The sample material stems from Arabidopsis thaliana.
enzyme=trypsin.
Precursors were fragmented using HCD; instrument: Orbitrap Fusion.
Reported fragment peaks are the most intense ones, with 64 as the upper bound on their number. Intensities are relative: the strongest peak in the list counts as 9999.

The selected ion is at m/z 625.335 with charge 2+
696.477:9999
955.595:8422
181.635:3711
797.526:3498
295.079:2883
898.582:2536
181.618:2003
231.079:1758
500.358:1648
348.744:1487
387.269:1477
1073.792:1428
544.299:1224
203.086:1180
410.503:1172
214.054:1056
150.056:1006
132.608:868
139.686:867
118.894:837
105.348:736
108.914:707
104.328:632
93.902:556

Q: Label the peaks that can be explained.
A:
- 387.269: y3
- 500.358: y4
- 696.477: y6
- 348.744: y6^2
- 797.526: y7
- 898.582: y8
- 955.595: y9
- 295.079: b2
- 231.079: b2-CH4SO

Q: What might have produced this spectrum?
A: M(ox)M(ox)GTTPVIIVR
Assignment confidence: 99%

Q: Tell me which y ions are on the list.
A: y3, y4, y6, y7, y8 and y9.

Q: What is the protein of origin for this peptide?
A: Mitochondrial import inner membrane translocase subunit TIM44-2 (TIM44-2, Q5XF06), residues 395 to 405; number of other genes with the same peptide: 3.

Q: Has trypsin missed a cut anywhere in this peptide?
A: No, none.